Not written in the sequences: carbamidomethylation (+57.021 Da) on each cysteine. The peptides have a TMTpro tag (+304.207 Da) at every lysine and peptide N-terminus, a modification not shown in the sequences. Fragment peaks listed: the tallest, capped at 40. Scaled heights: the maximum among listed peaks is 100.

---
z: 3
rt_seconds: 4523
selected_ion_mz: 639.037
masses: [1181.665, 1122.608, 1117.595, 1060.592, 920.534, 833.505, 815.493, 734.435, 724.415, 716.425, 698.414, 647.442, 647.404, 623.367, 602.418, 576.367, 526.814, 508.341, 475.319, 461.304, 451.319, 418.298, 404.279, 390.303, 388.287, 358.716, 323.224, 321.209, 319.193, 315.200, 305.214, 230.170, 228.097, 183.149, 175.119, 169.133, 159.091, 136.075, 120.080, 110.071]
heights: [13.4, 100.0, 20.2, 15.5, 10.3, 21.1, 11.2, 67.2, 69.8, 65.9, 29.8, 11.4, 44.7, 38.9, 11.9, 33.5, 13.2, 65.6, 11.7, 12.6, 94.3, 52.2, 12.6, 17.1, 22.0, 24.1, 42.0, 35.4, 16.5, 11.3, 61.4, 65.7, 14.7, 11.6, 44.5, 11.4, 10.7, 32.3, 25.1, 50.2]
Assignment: LGTASVSGTITN(deam)GK
Posterior probability: 99%
Elemental formula: C70[13C]14H145N17[15N]4O28 | Matched intensity: 52% | Bond coverage: 11 of 13 | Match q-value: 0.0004 | Organism: Mus musculus | Observed mass: 1914.089 Da | Stretches of unproven order: G8-I10
Assigned peaks: intact tag at 305.21, a1+ at 390.30, b1+ at 418.30, y1+ at 451.32, b2+ at 475.32, y2+ at 508.34, b3+ at 576.37, y3+ at 623.37, b4+ at 647.40, b5-H2O+ at 716.43, y4+ at 724.42, b5+ at 734.44, b6-H2O+ at 815.49, b6+ at 833.51, b7+ at 920.53, b9-H2O+ at 1060.59, y9+ at 1181.67

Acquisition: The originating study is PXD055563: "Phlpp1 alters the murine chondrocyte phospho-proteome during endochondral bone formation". organism=Mus musculus. Sample details: material: chondrocytes; extract: total protein (unenriched); fraction: 09. Protease used: trypsin. Measurements were performed with Orbitrap Fusion Lumos as the instrument.